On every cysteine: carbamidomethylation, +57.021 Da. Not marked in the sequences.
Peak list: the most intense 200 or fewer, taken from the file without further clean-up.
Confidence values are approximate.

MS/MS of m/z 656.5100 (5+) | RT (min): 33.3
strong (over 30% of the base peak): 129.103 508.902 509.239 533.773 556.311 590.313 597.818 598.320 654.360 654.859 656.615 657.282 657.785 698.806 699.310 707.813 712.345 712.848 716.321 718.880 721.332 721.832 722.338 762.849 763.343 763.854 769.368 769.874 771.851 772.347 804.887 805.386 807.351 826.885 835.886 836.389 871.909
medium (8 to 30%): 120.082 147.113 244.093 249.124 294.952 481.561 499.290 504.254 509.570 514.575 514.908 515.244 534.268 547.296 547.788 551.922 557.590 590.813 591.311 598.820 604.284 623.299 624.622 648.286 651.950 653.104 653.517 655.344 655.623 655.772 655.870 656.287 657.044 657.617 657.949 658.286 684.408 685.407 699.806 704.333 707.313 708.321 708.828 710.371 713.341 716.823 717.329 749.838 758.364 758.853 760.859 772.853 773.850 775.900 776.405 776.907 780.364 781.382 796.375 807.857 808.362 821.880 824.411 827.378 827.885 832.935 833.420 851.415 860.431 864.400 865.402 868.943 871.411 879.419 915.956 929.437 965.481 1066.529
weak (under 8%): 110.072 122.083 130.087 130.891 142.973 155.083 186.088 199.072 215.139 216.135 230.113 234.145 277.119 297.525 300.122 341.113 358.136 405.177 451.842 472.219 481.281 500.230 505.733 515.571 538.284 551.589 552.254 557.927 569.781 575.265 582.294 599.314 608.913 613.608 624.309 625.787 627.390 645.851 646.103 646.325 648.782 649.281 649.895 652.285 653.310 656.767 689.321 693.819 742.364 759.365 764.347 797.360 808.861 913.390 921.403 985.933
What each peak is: 147.113 is y1+, 234.145 is y2+, 499.290 is y5+, 556.311 is y6+, 965.481 is y10+, 1066.529 is y11+, 533.773 is y11++, 590.313 is y12++, 712.345 is y14++, 769.368 is y15++, 804.887 is y16++, 504.254 is b8++, 569.781 is b9++, 721.332 is b12++, 771.851 is b13++, 514.908 is b13+++, 835.886 is b14++, 557.590 is b14+++, 871.411 is b15++, 985.933 is b17++, 129.103 is y1-H2O+, 130.087 is y1-NH3+, 216.135 is y2-H2O+, 481.281 is y5-H2O+, 646.325 is y13-NH3++, 760.859 is y15-NH3++, 796.375 is y16-NH3++, 604.284 is b10-H2O++, 762.849 is b13-H2O++, 826.885 is b14-H2O++, 653.104 is precursor-NH3^5, 405.177 is FEQ internal, 110.072 is imm. H, 120.082 is imm. F, 515.244 is b13+++ 13C, 557.927 is b14+++ 13C, 590.813 is y12++ 13C, 591.311 is y12++ 13C2, 653.310 is precursor-NH3^5 13C, 653.517 is precursor-NH3^5 13C2, 712.848 is y14++ 13C, 721.832 is b12++ 13C, 722.338 is b12++ 13C2, 769.874 is y15++ 13C, 772.347 is b13++ 13C, 772.853 is b13++ 13C2, 805.386 is y16++ 13C, 836.389 is b14++ 13C, 871.909 is b15++ 13C
Interpretation: KFEQSHLHMSSETQANN[+0.9840]ELTTNGHGPPASK
Confidence: likely
Other possibilities: KFEQSHLHMSSETQAN[+0.9840]NELTTNGHGPPASK (unlikely)
These differ only in where the modification sits.

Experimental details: The sample was obtained from Homo sapiens. Digestion was done with trypsin. Precursor fragmentation: HCD.